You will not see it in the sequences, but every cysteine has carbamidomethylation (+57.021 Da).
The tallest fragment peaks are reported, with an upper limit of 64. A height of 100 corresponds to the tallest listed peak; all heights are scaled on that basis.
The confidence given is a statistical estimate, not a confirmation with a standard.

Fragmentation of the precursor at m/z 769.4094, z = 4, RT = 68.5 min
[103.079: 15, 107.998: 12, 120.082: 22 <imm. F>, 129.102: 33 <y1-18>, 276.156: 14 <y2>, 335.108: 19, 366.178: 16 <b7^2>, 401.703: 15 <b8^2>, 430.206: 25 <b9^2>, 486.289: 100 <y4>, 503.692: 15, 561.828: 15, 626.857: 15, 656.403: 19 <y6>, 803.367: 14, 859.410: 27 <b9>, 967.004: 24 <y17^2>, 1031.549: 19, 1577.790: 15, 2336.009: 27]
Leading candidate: VRGDVGM(ox)AGVAIDTVEDTKILFDGIPLEK (prob. 0.90)
Calculated mass: 3073.6006 Da; Precursor error: +2.6 ppm; Source protein: Methylmalonyl-CoA mutase, mitochondrial (MMUT, P22033); Residues: 153-181; Observed mass: 3073.608 Da; Residues whose order the peaks leave open: V1-M7, V10-I12, D13-D23, G24-I25, P26-L27, E28-K29

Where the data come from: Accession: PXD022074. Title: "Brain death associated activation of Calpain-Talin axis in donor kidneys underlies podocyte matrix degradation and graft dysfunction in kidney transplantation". The specimen is from Homo sapiens. Conditions of this sample: run type: fraction series; material: kidney cortex biopsy, pooled; fraction: gel slice 09. The digest was prepared with trypsin. The instrument in this experiment was Q Exactive HF.